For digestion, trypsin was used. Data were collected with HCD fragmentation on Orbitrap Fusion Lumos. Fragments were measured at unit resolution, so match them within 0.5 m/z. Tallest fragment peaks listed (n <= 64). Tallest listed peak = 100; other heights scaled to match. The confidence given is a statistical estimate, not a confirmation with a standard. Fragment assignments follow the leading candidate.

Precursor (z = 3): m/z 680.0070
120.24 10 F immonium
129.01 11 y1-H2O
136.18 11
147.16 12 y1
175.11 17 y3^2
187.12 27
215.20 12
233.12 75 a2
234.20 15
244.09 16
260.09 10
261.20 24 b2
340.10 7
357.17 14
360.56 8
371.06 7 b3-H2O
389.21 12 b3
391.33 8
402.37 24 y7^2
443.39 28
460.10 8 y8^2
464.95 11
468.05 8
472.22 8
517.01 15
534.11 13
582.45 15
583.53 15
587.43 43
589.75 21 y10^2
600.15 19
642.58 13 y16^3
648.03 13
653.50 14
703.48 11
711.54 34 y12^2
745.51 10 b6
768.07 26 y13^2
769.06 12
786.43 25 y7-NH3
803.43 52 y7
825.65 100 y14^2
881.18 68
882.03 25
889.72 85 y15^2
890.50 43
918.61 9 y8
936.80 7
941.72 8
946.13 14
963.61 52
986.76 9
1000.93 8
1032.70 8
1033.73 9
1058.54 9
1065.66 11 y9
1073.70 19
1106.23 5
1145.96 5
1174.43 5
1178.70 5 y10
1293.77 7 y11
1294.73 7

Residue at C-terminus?
It is lysine (K).

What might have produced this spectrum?
LFQDLQDLFDPSRNMAK
Match confidence: very high

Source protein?
Rap guanine nucleotide exchange factor 2 (Rapgef2, Q8CHG7), residues 836 to 852.